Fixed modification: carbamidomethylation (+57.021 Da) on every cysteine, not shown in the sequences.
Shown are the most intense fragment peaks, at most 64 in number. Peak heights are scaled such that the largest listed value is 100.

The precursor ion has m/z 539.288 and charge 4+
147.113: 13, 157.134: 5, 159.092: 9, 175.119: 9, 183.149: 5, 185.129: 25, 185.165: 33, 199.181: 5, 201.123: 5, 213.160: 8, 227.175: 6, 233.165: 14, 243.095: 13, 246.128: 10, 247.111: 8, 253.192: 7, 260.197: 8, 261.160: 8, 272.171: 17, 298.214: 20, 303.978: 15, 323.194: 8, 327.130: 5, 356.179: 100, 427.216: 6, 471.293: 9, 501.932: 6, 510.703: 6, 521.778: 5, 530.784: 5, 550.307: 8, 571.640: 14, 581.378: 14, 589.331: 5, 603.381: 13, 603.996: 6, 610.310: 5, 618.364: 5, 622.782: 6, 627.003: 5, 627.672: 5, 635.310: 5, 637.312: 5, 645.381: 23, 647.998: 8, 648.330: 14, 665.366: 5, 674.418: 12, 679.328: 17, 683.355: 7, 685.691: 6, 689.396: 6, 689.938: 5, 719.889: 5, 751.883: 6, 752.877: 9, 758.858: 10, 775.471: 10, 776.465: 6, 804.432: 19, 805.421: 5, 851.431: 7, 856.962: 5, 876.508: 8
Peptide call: VINDPIHGHIEFHPLLM[+15.9949]R
Match probability: 0.90
Modifications: oxidation on M17
Monoisotopic mass: 2153.1204 Da
Share of listed intensity explained: 25%
Bonds covered: 7 of 17
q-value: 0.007
From protein: Deoxynucleoside triphosphate triphosphohydrolase SAMHD1 (SAMHD1, Q0VCA5)
Organism: Bos taurus
Measured neutral mass: 2153.123 Da
Order taken from the database: N3-D4, P5-I6, G8-H13, P14-M17
Ion assignments: 175.119 -> y1, 185.165 -> a2, 213.160 -> b2, 323.194 -> y5^2+, 571.640 -> y14^3+, 581.378 -> y5-CH4SO, 645.381 -> y5, 647.998 -> y16^3+, 648.330 -> y16^3+ M+1, 683.355 -> y11^2+, 685.691 -> y17^3+, 719.889 -> y12-CH4SO^2+, 751.883 -> y12^2+, 851.431 -> b15-H2O^2+, 856.962 -> y14^2+

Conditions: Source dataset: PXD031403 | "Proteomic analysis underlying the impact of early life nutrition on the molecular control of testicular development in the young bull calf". The biological source of the sample is Bos taurus. Sample conditions: material: testes parenchyma. Protein cleavage by trypsin. Instrument used: Q Exactive. Fragmentation used: HCD.